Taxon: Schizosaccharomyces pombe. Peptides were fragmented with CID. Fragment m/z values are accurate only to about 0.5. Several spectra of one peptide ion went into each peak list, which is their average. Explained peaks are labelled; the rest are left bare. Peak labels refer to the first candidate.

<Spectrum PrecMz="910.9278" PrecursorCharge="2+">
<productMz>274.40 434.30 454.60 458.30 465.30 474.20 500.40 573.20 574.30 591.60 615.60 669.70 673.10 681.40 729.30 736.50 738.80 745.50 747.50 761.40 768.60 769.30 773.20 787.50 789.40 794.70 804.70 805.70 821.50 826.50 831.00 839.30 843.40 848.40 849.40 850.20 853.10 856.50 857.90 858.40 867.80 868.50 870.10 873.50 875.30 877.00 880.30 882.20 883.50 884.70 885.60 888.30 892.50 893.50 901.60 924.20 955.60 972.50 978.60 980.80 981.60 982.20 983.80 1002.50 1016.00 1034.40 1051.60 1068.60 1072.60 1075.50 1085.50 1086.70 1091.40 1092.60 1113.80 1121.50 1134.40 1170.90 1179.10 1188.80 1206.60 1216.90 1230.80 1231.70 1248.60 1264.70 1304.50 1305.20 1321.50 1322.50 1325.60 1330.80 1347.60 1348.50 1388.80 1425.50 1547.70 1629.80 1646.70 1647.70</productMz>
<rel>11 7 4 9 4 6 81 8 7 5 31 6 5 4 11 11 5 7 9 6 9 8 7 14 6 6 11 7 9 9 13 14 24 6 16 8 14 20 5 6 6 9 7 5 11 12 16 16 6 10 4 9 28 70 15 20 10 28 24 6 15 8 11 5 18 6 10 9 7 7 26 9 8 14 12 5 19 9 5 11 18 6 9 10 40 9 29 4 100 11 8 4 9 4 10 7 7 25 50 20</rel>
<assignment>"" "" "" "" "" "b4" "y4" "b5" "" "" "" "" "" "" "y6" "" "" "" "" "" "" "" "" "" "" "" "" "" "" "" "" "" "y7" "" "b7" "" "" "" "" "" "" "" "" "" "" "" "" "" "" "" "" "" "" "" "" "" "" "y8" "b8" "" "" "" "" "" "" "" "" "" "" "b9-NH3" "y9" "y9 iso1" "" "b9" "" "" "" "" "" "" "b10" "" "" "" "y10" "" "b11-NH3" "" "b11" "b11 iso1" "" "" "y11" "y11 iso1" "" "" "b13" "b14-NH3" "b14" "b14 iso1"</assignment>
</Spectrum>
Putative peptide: DC(+57.02)VVVYLENNDPEVR 99%
Chemical formula: C77H121N21O28S; Theoretical neutral mass: 1819.8411 Da; Intensity explained: 42%; Organism: Schizosaccharomyces pombe; Order not shown by the fragments: D1-V4, P12-E13